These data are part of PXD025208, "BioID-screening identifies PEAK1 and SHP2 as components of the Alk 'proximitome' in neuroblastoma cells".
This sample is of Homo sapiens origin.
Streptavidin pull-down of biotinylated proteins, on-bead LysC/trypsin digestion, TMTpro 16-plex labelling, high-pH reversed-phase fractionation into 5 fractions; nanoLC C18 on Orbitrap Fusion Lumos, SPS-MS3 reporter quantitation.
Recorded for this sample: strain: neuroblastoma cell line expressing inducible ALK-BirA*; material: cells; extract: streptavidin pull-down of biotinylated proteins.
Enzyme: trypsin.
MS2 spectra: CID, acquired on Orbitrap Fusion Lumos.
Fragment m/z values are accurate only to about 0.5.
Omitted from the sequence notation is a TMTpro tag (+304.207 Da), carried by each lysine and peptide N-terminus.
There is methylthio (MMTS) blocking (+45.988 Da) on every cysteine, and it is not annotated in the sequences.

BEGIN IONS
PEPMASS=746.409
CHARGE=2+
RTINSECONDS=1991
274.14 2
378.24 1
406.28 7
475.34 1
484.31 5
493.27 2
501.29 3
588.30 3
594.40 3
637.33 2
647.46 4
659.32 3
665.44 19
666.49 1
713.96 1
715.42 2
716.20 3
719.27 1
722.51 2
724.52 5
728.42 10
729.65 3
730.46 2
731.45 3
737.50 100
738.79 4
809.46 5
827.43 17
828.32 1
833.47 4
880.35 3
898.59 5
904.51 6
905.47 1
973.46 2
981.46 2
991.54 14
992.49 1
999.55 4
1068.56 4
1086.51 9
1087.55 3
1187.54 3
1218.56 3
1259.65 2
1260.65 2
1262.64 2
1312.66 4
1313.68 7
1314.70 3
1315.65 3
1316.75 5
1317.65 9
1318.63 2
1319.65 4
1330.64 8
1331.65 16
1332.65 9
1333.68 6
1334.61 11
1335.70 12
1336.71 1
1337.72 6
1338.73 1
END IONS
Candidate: TSTAPAASP(+15.99)NVR
Match confidence: 0.75
Other candidates: none of these (0.25)
Ions assigned: y2 = 274.14, a1 = 378.24, b1 = 406.28, y4-NH3 = 484.31, b2 = 493.27, y4 = 501.29, y5 = 588.30, b3 = 594.40, b4-H2O = 647.46, y6 = 659.32, b4 = 665.44, b4 isotope = 666.49, parent-H2O 2+ = 737.50, y8-H2O = 809.46, y8 = 827.43, y8 isotope = 828.32, b6 = 833.47, y9 = 898.59, b7 = 904.51, b7 isotope = 905.47, b8-H2O = 973.46, y10-H2O = 981.46, b8 = 991.54, b8 isotope = 992.49, y10 = 999.55, y11-H2O = 1068.56, y11 = 1086.51, y11 isotope = 1087.55, b10 = 1218.56, b11 = 1317.65, b11 isotope = 1318.63